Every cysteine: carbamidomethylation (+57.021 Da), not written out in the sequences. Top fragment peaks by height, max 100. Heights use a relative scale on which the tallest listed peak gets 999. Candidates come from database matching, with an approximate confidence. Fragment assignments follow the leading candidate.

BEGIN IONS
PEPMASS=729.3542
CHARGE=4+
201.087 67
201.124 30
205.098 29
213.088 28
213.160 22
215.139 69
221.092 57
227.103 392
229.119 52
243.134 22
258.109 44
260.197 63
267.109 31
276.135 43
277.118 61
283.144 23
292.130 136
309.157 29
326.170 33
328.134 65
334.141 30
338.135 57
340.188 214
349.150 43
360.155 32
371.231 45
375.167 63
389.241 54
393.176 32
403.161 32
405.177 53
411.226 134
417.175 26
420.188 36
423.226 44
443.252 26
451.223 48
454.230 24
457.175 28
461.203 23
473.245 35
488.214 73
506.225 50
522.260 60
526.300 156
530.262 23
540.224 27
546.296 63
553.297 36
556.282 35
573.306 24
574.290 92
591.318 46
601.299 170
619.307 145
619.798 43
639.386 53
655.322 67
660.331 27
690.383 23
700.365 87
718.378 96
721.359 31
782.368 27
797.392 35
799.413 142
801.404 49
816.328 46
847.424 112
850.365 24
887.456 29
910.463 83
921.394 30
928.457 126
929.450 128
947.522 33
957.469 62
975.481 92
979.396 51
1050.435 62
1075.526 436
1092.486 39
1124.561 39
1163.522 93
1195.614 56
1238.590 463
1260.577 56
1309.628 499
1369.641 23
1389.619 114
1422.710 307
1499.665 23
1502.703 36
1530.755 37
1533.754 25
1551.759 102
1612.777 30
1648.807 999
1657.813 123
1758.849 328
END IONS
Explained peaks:
* 260.197 = y2
* 389.241 = y3
* 526.300 = y4
* 639.386 = y5
* 799.413 = y6
* 928.457 = y7
* 1075.526 = y8
* 1238.590 = y9
* 619.798 = y9 2+
* 1309.628 = y10
* 655.322 = y10 2+
* 1422.710 = y11
* 1551.759 = y12
* 1648.807 = y13
* 929.450 = y23 3+
* 276.135 = b3
* 405.177 = b4
* 506.225 = b5
* 619.307 = b6
* 718.378 = b7
* 847.424 = b8
* 975.481 = b10
* 371.231 = y3-H2O
* 1533.754 = y12-H2O
* 1758.849 = y14-H2O
* 488.214 = b5-H2O
* 601.299 = b6-H2O
* 700.365 = b7-H2O
* 957.469 = b10-H2O
* 591.318 = a6
* 690.383 = a7
* 201.087 = int. EA
* 201.124 = int. VE-CO
* 205.098 = int. GF
* 213.160 = int. LV
* 215.139 = int. TL
* 221.092 = int. GY
* 227.103 = int. PE
* 229.119 = int. VE
* 243.134 = int. EI
* 258.109 = int. EAG
* 267.109 = int. HE
* 277.118 = int. FE
* 292.130 = int. YQ
* 334.141 = int. GFE
* 340.188 = int. PEI
* 349.150 = int. GYQ
* 411.226 = int. PEIA
* 420.188 = int. AGYQ
* 443.252 = int. ETLV
* 540.224 = int. ECLH
* 574.290 = int. PEIAY
* 721.359 = int. PEIAYF
Interpretation: AGFETLVEAGYQPEIAYFECLHELK [0.99]
Mods: only the fixed ones
Chemical formula: C134H196N30O41S
Calculated mass: 2913.3895 Da
Precursor mass error: -0.6 ppm
Backbone bonds with an ion: 20 of 24
Taxon: Streptomyces rimosus
Observed mass: 2913.388 Da
Residues whose order the peaks leave open: A1-G2, A9-G10, Y11-Q12, L24-K25

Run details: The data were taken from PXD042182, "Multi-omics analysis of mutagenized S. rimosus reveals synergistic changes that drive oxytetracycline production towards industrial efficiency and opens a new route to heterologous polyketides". Species sampled: Streptomyces rimosus subsp. rimosus. Sample conditions: material: cells. Peptides were produced with trypsin as the protease. The experiment used Q Exactive HF as its mass spectrometer. Multiply charged fragments may be listed at their singly charged m/z, since the data were charge-deconvoluted.